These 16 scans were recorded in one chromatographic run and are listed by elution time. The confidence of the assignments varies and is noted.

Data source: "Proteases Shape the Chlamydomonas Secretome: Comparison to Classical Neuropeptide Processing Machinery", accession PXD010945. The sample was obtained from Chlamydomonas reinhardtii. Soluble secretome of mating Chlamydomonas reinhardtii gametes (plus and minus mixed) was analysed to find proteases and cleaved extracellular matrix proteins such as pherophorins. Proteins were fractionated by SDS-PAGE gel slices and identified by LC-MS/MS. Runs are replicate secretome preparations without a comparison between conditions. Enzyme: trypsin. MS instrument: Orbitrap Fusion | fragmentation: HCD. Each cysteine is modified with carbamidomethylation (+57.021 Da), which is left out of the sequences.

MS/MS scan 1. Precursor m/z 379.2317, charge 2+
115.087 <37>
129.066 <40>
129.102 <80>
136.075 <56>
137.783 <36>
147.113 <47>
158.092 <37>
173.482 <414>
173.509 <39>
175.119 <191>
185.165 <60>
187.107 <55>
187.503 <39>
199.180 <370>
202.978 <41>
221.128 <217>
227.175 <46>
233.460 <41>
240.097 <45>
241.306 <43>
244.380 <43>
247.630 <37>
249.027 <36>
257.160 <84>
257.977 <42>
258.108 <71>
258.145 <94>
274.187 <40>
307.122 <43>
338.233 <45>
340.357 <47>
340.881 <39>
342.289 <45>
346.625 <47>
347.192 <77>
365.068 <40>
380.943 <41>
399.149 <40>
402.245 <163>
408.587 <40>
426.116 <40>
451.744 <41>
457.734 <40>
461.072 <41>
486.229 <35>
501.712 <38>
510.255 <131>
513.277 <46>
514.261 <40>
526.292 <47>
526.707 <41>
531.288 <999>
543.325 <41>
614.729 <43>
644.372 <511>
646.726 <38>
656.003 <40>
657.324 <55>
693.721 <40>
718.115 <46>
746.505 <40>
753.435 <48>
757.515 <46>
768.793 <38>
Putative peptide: no confident match

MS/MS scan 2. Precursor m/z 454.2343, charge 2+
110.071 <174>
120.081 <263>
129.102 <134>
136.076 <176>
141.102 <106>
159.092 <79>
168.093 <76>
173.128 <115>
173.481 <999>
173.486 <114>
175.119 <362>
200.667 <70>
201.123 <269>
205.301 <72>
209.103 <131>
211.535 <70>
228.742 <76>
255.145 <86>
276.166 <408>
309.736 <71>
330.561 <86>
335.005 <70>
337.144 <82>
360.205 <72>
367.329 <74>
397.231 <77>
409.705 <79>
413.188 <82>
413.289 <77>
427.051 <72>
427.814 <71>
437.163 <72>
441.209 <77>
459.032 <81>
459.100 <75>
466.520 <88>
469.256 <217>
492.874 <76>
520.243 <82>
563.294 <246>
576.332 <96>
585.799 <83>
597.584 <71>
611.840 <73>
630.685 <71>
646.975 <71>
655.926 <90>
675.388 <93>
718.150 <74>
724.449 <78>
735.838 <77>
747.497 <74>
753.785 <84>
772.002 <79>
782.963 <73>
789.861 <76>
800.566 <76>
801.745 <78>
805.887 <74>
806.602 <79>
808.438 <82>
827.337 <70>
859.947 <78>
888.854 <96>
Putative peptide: none found

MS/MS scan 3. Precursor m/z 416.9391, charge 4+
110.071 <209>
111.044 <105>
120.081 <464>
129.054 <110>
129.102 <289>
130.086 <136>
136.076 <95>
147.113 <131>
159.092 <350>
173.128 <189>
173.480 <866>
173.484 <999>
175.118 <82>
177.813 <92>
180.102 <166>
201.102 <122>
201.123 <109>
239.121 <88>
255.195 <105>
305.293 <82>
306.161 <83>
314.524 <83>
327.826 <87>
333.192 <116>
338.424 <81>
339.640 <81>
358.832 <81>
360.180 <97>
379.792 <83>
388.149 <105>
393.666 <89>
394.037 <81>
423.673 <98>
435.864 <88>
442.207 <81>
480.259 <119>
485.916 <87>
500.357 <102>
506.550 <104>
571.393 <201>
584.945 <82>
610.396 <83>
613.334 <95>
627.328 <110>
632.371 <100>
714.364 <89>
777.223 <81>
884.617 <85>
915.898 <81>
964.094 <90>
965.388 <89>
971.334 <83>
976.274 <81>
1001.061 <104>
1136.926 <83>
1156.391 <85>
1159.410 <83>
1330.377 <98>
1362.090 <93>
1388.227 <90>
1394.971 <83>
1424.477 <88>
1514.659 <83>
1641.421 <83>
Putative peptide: NNGGGHYNHSFFWK [probable]
Chemical formula: C77H97N23O20
Error: -0.4 ppm
Organism: Chlamydomonas reinhardtii
Annotation: H immonium = 110.07, F immonium = 120.08, y1-H2O = 129.10, y1-NH3 = 130.09, Y immonium = 136.08, y1 = 147.11, W immonium = 159.09, y2 = 333.19, y3 = 480.26, y4 = 627.33, y5 = 714.36

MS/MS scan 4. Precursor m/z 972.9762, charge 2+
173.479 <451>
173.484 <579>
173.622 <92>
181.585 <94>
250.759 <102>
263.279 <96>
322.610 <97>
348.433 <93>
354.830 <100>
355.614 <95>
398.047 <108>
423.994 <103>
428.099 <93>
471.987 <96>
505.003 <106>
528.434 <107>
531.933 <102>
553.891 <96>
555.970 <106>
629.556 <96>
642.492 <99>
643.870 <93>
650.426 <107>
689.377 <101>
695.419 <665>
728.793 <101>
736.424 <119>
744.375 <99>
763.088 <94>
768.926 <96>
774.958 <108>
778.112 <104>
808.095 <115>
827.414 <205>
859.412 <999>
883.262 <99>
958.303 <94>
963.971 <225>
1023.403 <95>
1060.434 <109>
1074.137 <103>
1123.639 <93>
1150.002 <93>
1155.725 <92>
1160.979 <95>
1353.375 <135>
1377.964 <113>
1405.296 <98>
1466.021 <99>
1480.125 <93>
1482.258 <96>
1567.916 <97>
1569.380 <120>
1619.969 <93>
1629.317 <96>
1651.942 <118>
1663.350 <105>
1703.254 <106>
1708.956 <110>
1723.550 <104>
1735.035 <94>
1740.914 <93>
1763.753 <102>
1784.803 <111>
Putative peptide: no peptide assigned

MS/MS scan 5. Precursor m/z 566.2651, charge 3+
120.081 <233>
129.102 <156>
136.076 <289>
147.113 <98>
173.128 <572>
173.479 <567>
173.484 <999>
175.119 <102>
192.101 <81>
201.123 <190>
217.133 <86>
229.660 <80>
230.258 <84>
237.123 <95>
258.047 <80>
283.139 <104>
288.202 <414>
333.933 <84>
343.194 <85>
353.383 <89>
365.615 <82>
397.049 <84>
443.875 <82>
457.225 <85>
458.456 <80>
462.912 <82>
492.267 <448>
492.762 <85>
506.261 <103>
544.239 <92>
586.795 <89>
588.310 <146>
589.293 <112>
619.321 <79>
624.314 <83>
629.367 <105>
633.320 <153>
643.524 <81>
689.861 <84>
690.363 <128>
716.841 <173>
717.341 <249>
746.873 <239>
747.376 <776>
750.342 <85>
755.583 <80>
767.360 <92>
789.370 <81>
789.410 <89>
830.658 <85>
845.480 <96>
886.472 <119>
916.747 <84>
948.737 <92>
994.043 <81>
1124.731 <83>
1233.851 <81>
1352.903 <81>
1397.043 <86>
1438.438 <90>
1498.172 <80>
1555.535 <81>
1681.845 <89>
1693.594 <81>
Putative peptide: YTYDVHESVEELGR [possible]
Annotation: Y immonium = 136.08, y1 = 175.12, a2 = 237.12, y12^2+ = 716.84, y12^2+ isotope = 717.34, y13^2+ = 767.36, y7 = 789.41

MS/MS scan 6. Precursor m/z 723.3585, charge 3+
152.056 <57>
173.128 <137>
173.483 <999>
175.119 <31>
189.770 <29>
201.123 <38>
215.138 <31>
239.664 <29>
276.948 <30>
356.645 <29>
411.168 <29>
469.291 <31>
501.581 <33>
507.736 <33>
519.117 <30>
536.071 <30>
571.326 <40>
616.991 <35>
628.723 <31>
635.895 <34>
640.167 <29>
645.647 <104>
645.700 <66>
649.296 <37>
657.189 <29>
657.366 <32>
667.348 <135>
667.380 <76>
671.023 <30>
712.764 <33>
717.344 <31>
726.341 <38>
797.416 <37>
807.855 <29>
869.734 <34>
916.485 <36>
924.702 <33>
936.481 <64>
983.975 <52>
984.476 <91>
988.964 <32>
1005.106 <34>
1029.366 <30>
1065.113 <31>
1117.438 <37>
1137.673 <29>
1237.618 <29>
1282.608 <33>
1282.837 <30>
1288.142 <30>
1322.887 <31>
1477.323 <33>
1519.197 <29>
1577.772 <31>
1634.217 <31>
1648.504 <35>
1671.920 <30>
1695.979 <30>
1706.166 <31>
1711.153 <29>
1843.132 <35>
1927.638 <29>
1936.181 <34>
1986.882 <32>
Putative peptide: unidentified

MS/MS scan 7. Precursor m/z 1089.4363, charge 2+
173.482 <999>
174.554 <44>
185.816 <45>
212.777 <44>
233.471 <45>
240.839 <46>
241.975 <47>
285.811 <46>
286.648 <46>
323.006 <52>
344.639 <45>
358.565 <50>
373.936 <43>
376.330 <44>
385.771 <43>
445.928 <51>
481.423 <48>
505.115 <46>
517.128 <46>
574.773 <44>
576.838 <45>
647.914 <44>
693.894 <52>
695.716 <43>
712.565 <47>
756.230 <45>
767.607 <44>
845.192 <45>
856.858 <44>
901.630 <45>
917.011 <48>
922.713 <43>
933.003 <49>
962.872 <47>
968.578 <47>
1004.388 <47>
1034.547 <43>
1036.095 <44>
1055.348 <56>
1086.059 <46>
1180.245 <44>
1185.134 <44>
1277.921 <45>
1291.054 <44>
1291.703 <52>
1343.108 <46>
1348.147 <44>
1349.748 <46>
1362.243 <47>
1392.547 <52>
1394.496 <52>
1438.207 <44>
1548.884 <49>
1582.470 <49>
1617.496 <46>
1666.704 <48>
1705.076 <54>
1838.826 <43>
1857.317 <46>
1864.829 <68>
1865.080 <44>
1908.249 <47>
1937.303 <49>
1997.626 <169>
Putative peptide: no peptide assigned

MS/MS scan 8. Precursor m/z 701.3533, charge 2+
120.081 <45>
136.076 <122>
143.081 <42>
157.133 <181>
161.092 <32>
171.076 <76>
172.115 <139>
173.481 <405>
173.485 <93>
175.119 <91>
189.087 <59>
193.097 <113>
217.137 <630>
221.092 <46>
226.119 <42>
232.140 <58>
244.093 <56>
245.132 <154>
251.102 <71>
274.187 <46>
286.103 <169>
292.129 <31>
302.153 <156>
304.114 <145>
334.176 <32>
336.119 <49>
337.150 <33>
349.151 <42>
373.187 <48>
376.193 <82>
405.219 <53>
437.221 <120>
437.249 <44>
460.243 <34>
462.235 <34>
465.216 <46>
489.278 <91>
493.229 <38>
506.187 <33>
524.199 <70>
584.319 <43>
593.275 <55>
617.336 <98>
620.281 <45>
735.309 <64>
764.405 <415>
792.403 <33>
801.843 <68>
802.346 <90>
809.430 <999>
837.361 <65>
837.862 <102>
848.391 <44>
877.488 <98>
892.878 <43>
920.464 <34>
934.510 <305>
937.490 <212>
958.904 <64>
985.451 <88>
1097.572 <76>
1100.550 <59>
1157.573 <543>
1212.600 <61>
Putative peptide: unidentified

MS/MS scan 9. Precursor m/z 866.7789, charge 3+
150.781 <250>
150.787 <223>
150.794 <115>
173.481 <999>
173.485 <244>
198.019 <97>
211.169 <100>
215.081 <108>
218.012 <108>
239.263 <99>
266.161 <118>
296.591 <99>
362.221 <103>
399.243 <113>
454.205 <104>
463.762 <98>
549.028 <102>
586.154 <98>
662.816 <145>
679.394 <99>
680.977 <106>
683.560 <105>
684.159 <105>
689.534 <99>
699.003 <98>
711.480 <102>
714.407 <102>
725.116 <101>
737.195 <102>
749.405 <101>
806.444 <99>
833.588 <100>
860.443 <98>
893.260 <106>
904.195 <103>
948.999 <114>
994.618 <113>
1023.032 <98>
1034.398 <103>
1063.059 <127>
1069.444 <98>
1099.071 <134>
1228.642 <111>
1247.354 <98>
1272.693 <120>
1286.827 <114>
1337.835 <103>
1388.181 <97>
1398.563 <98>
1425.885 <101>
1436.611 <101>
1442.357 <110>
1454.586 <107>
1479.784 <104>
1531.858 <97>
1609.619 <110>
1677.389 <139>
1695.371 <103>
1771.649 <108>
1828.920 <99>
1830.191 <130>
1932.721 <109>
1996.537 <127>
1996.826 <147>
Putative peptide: no reliable match

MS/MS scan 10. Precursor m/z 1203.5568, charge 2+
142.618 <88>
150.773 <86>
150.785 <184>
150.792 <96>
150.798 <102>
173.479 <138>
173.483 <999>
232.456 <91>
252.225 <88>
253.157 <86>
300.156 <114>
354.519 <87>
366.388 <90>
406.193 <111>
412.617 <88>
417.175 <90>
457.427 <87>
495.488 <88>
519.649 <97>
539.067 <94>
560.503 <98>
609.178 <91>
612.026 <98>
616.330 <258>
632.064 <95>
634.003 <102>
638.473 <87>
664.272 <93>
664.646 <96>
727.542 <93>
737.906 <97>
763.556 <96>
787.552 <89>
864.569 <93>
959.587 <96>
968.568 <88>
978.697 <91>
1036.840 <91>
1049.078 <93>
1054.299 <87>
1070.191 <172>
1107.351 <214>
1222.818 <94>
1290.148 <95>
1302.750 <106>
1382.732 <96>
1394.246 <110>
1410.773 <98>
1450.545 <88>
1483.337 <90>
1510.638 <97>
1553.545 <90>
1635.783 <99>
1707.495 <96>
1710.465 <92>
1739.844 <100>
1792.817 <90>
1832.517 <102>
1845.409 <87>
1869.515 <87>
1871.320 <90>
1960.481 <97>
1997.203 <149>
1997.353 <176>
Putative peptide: none found

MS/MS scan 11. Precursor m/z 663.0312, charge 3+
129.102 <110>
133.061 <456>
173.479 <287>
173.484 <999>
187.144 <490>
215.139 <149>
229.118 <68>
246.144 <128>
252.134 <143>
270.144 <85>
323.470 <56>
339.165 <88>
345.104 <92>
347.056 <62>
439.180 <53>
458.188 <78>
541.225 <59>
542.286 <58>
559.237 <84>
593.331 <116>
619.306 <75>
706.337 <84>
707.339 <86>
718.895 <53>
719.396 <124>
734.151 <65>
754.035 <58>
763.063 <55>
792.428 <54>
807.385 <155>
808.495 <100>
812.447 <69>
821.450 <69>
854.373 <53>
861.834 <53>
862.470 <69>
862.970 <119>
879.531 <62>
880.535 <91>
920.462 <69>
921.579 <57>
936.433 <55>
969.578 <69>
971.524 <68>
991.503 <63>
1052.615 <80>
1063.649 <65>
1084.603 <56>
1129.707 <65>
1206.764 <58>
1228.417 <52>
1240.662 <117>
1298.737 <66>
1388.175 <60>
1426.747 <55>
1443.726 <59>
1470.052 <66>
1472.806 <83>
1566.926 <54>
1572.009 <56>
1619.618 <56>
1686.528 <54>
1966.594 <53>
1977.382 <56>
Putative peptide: no peptide assigned
Seems to contain ions of: AKPLVEQLIAITSGTDAGAK [z=3] - y7 = 619.31, y8 = 706.34, y9 = 807.39, b8 = 879.53, y10 = 920.46, y11 = 991.50, b10 = 1063.65

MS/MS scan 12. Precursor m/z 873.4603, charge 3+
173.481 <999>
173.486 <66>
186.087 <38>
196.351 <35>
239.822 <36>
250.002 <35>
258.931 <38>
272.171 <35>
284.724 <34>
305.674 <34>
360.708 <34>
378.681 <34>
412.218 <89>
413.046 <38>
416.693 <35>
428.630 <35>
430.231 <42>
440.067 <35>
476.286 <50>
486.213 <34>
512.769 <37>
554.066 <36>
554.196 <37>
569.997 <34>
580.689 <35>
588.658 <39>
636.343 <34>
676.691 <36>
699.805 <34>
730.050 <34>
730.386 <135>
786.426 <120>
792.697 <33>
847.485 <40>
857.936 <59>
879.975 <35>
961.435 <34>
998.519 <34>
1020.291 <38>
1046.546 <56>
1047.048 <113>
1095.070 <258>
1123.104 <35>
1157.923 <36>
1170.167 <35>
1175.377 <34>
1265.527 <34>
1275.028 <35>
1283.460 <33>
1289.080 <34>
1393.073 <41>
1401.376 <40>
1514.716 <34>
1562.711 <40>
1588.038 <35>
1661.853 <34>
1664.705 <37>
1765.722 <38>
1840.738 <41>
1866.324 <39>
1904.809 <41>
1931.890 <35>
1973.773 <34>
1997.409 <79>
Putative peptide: SGALTPPPLAPFPLATADDPEAWKR [possible]
Annotation: b5-H2O = 412.22, b5 = 430.23, y6 = 786.43, y19^2+ = 1046.55, y19^2+ isotope = 1047.05, y20^2+ = 1095.07

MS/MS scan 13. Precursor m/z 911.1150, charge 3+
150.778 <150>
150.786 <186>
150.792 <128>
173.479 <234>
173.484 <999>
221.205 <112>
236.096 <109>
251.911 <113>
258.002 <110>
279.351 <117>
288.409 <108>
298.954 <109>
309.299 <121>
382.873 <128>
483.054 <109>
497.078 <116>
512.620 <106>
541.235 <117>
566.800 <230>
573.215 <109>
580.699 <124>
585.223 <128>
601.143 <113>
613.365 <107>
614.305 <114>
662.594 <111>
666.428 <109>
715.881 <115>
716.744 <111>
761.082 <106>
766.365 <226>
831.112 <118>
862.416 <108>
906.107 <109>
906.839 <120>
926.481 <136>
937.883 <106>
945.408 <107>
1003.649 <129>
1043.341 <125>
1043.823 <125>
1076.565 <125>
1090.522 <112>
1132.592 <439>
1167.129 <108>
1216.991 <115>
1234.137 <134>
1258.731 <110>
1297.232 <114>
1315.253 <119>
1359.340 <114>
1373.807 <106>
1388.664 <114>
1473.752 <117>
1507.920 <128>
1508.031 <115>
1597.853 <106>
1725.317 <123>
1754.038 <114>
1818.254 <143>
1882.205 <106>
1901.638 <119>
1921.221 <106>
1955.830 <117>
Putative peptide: unassigned

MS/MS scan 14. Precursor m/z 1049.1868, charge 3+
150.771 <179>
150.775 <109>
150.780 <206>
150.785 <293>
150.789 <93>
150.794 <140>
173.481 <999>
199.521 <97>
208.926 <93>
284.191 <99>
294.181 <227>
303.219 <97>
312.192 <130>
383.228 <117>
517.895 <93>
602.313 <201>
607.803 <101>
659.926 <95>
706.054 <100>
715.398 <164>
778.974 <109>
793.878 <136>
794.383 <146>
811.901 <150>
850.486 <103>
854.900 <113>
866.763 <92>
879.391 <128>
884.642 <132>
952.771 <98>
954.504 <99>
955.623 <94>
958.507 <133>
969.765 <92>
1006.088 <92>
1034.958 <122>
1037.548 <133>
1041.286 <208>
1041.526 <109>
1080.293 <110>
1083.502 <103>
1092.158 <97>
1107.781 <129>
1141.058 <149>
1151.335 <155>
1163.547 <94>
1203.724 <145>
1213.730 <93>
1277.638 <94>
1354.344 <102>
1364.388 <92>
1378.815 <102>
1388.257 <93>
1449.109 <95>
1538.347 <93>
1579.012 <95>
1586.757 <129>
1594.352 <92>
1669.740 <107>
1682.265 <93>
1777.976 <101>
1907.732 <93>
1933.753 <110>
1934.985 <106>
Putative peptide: not identified

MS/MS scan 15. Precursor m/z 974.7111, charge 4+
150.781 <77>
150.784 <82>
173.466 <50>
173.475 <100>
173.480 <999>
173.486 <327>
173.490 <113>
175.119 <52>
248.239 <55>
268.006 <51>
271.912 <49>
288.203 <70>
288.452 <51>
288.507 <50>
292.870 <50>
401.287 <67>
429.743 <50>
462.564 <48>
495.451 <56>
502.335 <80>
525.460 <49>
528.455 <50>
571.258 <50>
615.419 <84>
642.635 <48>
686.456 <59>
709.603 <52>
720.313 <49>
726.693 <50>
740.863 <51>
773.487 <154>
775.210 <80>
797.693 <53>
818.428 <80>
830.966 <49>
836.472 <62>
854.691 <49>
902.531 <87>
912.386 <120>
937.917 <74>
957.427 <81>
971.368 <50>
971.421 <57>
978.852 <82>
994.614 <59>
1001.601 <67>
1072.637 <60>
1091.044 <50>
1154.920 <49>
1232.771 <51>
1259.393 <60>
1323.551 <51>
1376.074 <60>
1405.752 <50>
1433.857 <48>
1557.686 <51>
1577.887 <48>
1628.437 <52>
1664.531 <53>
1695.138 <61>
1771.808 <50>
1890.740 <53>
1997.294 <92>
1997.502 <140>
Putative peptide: none found

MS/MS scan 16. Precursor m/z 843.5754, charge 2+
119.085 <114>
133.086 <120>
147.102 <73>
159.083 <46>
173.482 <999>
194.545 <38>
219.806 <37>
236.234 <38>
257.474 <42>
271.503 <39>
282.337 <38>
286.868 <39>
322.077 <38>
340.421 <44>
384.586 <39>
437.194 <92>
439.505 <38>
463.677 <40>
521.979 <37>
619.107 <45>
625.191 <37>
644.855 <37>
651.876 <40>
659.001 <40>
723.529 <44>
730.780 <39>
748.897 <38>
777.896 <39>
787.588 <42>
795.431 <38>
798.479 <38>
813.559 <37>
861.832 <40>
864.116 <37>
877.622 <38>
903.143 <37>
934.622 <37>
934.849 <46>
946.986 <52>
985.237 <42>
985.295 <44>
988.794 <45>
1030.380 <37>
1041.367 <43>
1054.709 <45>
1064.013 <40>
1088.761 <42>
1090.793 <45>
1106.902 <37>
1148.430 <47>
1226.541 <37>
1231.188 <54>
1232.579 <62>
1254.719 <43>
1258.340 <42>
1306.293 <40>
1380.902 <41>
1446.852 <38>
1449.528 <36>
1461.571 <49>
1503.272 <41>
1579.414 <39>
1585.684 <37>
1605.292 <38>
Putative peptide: none found